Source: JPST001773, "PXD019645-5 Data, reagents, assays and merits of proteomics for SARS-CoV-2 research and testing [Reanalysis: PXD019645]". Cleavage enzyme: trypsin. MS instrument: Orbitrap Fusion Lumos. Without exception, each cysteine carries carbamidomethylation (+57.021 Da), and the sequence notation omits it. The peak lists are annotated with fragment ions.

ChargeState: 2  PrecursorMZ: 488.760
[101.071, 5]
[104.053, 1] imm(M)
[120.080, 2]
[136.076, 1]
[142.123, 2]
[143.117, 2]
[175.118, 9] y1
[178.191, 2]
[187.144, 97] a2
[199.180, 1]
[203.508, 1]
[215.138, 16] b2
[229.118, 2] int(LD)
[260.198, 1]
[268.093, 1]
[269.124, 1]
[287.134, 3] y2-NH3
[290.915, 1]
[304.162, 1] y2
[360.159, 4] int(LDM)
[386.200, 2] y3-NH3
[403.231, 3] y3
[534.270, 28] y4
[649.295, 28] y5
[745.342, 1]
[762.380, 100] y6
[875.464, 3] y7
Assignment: TILDMVER
Estimated probability: 99%
Molecular formula: C41H73N11O14S | Calculated monoisotopic mass: 975.5059 Da | Share of listed intensity explained: 93% | Observed mass: 975.505 Da